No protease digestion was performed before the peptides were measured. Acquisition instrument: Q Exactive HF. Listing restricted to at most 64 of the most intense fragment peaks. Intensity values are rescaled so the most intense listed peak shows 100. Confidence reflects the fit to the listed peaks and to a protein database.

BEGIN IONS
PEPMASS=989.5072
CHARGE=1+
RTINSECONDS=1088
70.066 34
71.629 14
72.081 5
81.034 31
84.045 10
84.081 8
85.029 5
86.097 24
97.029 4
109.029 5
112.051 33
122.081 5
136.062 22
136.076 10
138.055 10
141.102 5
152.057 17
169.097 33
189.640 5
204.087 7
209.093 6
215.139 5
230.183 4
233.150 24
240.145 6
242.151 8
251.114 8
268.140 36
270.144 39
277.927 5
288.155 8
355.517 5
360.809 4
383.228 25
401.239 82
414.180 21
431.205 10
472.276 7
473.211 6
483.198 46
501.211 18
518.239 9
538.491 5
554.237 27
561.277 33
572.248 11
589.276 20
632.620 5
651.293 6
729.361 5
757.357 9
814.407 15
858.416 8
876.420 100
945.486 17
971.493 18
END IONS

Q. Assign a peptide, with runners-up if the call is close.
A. (pyro)-QRYSAPATL
Assignment confidence: 99%
Not ruled out: none in contention

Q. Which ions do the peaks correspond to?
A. 70.066 Imm-P; 84.045 a(1); 86.097 Imm-L/I; 136.076 Imm-Y; 215.139 y(2)-H2O; 233.150 y(2); 240.145 a(2); 268.140 b(2); 270.144 internal PAT; 383.228 y(4)-H2O; 401.239 y(4); 431.205 b(3); 472.276 y(5); 501.211 b(4)-NH3; 518.239 b(4); 561.277 a(5); 572.248 b(5)-NH3; 589.276 b(5); 757.357 b(7); 858.416 b(8); 971.493 precursor-H2O

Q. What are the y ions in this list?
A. y2, y4 and y5.

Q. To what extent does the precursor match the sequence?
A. The theoretical m/z is 989.5051, which gives an error of +2.2 ppm.

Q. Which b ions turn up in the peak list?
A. b2, b3, b4, b5, b7 and b8.